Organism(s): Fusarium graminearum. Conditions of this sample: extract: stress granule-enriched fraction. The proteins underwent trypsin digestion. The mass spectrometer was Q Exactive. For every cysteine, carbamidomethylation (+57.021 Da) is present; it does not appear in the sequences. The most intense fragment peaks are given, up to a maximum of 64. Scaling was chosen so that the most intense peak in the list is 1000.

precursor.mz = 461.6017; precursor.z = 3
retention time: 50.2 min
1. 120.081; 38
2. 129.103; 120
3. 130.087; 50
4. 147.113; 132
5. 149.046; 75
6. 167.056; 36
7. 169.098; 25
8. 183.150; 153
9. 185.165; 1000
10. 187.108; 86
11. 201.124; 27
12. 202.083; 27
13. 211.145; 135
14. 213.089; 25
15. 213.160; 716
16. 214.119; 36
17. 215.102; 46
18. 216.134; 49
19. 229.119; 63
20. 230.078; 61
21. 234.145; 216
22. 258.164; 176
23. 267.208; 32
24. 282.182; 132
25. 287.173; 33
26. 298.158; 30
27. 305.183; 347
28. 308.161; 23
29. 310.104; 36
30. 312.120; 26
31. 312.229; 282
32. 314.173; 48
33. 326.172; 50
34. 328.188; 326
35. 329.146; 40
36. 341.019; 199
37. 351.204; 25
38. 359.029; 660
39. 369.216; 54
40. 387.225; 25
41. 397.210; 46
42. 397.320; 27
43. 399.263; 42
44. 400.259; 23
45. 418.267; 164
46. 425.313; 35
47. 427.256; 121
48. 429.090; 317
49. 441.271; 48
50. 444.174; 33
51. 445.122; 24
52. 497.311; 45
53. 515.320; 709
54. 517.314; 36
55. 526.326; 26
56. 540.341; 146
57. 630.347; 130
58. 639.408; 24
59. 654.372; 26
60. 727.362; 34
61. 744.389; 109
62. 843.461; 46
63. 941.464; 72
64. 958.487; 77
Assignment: VIVIDVNDPLASK
Probability: 99%
Modified residues: none
Annotated peaks:
- 129.103: y1-18
- 130.087: y1-17
- 147.113: y1
- 183.150: internal PL-28
- 185.165: a2
- 187.108: internal DV-28
- 201.124: y4-17^2
- 202.083: internal ND-28
- 211.145: internal PL
- 213.089: internal DP
- 213.160: b2
- 214.119: internal VN
- 215.102: internal DV
- 216.134: y2-18
- 229.119: internal ID
- 230.078: internal ND
- 234.145: y2
- 258.164: y5^2
- 282.182: internal PLA
- 287.173: y3-18
- 305.183: y3
- 312.229: b3
- 326.172: internal DPL
- 328.188: internal VID
- 329.146: internal DVN
- 369.216: internal PLAS
- 397.210: internal DPLA
- 397.320: a4
- 400.259: y4-18
- 418.267: y4
- 425.313: b4
- 427.256: internal VIDV
- 441.271: internal IVID
- 444.174: internal DVND
- 497.311: y5-18
- 515.320: y5
- 540.341: b5
- 630.347: y6
- 639.408: b6
- 727.362: y7-17
- 744.389: y7
- 843.461: y8
- 941.464: y9-17
- 958.487: y9